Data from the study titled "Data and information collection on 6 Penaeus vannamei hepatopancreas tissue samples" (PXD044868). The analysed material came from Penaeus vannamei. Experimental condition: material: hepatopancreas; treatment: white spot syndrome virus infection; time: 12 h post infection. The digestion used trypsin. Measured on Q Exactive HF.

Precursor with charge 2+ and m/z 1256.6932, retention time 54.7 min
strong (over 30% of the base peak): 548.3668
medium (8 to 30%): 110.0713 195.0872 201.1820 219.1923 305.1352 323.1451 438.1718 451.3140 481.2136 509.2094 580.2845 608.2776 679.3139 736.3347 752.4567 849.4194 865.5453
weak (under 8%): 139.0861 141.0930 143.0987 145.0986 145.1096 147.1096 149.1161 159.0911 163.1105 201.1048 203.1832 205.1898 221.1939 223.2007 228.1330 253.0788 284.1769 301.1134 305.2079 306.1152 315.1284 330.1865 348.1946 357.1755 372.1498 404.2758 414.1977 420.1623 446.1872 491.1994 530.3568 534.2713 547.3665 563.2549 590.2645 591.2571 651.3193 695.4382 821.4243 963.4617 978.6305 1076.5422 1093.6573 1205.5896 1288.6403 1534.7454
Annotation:
  110.0713 immonium H
  195.0872 b2
  228.1330 internal IN
  301.1134 internal GQD
  305.1352 b3-H2O
  306.1152 b3-NH3
  315.1284 internal QDA
  323.1451 b3
  357.1755 internal NLE
  372.1498 internal GQDA
  414.1977 internal QDAV
  420.1623 b4-H2O
  438.1718 b4
  451.3140 y1
  481.2136 a5
  491.1994 b5-H2O
  509.2094 b5
  530.3568 y2-H2O
  548.3668 y2
  580.2845 a6
  590.2645 b6-H2O
  608.2776 b6
  651.3193 a7
  679.3139 b7
  695.4382 y3
  736.3347 b8
  752.4567 y4
  821.4243 a9
  849.4194 b9
  865.5453 y5
  963.4617 b10
  978.6305 y6
  1076.5422 b11
  1093.6573 y7
  1205.5896 b12
  1534.7454 b15
Suggested sequence: HGQDAVAGINLETIDILGFPK[iTRAQ8plex], 0.99
Modified residues: an iTRAQ 8-plex tag on K21
Elemental formula: C106[13C]7H182N29[15N]O34
Matched intensity: 74%
Cleavages seen: 18 of 20
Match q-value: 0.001
Precursor neutral mass: 2511.372 Da